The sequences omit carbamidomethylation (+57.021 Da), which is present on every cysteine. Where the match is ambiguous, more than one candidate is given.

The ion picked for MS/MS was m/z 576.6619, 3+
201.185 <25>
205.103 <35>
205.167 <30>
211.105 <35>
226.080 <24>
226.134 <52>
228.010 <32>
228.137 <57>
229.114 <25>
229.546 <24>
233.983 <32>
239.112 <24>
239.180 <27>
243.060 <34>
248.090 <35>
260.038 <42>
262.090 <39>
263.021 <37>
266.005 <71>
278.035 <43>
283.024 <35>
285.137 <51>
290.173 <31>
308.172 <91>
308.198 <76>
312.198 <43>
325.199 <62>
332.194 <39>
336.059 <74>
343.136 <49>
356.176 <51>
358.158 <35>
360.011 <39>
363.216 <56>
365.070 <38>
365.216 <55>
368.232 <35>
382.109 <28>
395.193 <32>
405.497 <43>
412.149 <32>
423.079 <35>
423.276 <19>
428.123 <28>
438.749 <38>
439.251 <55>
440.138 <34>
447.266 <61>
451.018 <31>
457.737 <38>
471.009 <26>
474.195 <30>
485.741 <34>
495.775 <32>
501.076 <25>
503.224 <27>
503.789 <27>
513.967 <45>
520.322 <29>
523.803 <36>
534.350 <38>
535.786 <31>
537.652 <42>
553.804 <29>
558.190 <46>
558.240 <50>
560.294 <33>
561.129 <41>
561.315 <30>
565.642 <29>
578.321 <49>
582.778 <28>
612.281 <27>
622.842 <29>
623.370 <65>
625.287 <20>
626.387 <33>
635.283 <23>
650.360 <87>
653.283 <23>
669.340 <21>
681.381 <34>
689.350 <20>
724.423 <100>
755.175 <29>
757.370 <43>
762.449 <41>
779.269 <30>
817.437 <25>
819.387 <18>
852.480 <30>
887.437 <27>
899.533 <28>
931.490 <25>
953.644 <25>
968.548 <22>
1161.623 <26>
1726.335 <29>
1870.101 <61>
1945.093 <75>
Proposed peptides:
#1 GIHIIDLNQTLSYLK (prob. 0.90)
Mods: none
Monoisotopic mass: 1726.9618 Da
Error: +1.2 ppm
Matched intensity: 10%
Bond coverage: 5 of 14
Source protein: Small ribosomal subunit protein uS2m (MRP4, P32902)
Residues: 216-230
What each peak is:
  724.423 y(6)
  308.172 b(3)
  623.370 y(5)
  762.449 b(7)
  438.749 b(8)^2
  852.480 y(7)

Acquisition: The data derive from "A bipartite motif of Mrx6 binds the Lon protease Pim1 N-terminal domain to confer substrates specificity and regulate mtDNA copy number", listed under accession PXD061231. Origin (species): Saccharomyces cerevisiae. Conditions of this sample: material: mitochondria. Digestion: trypsin. Which instrument? impact II. Multiply charged fragments may be listed at their singly charged m/z, since the data were charge-deconvoluted.